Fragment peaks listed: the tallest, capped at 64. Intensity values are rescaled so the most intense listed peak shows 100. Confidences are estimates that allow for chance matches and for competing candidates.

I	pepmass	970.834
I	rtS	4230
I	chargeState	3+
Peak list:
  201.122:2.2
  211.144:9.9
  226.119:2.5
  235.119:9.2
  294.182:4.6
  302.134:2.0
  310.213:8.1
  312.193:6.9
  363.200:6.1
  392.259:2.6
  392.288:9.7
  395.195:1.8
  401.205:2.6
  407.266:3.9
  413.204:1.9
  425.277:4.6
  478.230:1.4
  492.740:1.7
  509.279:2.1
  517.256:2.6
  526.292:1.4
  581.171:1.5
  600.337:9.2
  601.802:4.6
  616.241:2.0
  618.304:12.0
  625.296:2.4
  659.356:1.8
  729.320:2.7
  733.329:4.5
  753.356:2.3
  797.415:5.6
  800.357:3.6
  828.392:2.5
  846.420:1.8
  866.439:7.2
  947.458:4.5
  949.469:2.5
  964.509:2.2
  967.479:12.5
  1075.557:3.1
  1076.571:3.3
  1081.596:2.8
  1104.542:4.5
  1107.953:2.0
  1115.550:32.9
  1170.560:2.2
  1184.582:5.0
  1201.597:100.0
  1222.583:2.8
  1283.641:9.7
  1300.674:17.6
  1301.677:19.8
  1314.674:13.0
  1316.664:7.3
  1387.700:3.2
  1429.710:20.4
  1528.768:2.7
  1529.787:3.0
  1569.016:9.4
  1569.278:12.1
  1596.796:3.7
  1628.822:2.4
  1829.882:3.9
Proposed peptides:
#1 IPITLNDNTVSDVVDIPHTLQFDTSR - 95%
Formula: C127H204N34O44 | Backbone bonds with an ion: 15 of 25 | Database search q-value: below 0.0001 | Neutral mass: 2909.480 Da | Residues the ladder does not order: I1-P2, I3-T4, L5-V10, S11-D12, T24-R26
Peak labels: y3 +TSR = 363.20 | y4 +D = 478.23 | y5 +F = 625.30 | y6 +Q = 753.36 | y7 +L = 866.44 | y8 +T = 967.48 | y9 +H = 1104.54 | y10 +P = 1201.60 | y11 +I = 1314.67 | y12 +D = 1429.71 | y13 +V = 1528.77 | y16 +SDV = 1829.88 | b2 +IP = 211.14 | b4 +IT = 425.28 | b10 = 1081.60 | b12 +SD = 1283.64 | b15 +VVD = 1596.80 | y8-H2O = 949.47 | y10-NH3 = 1184.58 | b4-H2O = 407.27 | b9-H2O = 964.51 | b24-NH3++ = 1316.66 | TV internal = 201.12 | PH internal = 235.12 | PIT-H2O internal = 294.18 | VSD internal = 302.13 | PIT internal = 312.19 | VSDV internal = 401.21

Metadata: This sample is of Schistosoma mansoni origin. Sample details: material: esophageal fragment; time: adult, 45 days after mouse infection. Protease: trypsin.